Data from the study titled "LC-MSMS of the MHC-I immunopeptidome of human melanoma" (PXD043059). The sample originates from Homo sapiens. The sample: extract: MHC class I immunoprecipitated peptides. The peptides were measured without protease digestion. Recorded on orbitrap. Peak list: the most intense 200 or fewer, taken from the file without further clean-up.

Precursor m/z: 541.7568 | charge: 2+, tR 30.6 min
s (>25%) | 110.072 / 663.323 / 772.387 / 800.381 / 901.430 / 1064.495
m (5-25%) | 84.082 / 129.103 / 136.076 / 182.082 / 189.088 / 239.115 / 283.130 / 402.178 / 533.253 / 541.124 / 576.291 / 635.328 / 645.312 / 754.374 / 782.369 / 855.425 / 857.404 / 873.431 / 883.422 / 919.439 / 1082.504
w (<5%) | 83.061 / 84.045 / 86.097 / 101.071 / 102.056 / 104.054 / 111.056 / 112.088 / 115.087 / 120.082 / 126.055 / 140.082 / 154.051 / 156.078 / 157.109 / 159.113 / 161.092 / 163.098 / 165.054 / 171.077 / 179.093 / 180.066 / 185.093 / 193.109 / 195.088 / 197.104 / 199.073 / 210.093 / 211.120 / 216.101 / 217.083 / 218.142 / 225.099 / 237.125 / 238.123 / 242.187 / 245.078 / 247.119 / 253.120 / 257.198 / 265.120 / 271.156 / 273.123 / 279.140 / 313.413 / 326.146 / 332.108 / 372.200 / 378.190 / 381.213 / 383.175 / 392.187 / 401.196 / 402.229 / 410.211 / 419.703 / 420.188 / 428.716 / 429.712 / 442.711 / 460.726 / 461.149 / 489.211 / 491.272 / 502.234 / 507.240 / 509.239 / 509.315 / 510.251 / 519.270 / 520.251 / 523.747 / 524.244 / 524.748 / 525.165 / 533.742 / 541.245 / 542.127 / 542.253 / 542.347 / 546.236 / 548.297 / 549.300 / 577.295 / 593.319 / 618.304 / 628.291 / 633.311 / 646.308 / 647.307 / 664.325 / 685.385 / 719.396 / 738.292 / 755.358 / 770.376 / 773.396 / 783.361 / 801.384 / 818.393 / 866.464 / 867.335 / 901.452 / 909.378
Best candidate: RNTFGSHTY (99%)
PTMs: none
Molecular formula: C47H67N15O15
Mass error: +4.6 ppm
Intensity explained: 66%
Neutral mass: 1081.499 Da
Order not fixed by the main ion series: R1-N2
Assignments: [(110.07, "imm. H"), (112.09, "imm. R-NH3"), (120.08, "imm. F"), (136.08, "imm. Y"), (182.08, "y1"), (197.10, "internal-SH-CO"), (211.12, "internal-HT-CO"), (216.10, "internal-NT"), (225.10, "internal-SH"), (239.12, "internal-HT"), (265.12, "y2-H2O"), (271.16, "b2"), (283.13, "y2"), (326.15, "internal-SHT"), (372.20, "b3"), (402.18, "y3-H2O"), (420.19, "y3"), (442.71, "b8-NH3²⁺"), (489.21, "y4-H2O"), (491.27, "a4"), (519.27, "b4"), (546.24, "y5-H2O"), (548.30, "a5"), (549.30, "a5 isotope"), (576.29, "b5"), (577.30, "b5 isotope"), (635.33, "a6"), (645.31, "b6-H2O"), (663.32, "b6"), (664.33, "b6 isotope"), (772.39, "a7"), (773.40, "a7 isotope"), (782.37, "b7-H2O"), (783.36, "b7-NH3"), (800.38, "b7"), (801.38, "b7 isotope"), (873.43, "a8"), (883.42, "b8-H2O"), (901.43, "b8"), (909.38, "y8-NH3"), (1082.50, "p")]